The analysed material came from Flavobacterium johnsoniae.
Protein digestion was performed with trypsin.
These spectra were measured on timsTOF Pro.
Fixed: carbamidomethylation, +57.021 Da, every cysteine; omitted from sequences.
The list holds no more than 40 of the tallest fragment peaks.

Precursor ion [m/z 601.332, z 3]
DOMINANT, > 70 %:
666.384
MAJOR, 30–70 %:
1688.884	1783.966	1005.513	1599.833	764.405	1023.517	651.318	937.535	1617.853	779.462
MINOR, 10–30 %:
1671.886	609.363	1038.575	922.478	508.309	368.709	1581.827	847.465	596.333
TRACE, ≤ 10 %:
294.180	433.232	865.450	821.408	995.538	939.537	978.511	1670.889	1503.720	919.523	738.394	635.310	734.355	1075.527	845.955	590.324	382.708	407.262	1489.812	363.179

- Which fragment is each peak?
  294.180 -> y2; 382.708 -> b7 2+; 407.262 -> y3; 433.232 -> b8 2+; 508.309 -> y4; 609.363 -> y5; 651.318 -> b6; 666.384 -> y6; 764.405 -> b7; 779.462 -> y7; 865.450 -> b8; 919.523 -> y9-H2O; 922.478 -> b9; 937.535 -> y9; 1005.513 -> b10-H2O; 1023.517 -> b10; 1038.575 -> y10; 1489.812 -> y14; 1599.833 -> y15-H2O; 1617.853 -> y15; 1670.889 -> y16-H2O; 1671.886 -> y16-NH3; 1688.884 -> y16

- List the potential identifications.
  1) IAQSHNITGTIGTTIFK [very high]

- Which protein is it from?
  SusC-like TonB-dependent receptor (Fjoh_2431, A5FH56), residues 494 to 510.

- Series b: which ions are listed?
  b6, b7, b8, b9 and b10.

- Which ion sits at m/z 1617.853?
  Peak m/z 1617.853 -> y15: the last 15 residues (QSHNITGTIGTTIFK), charge 1+.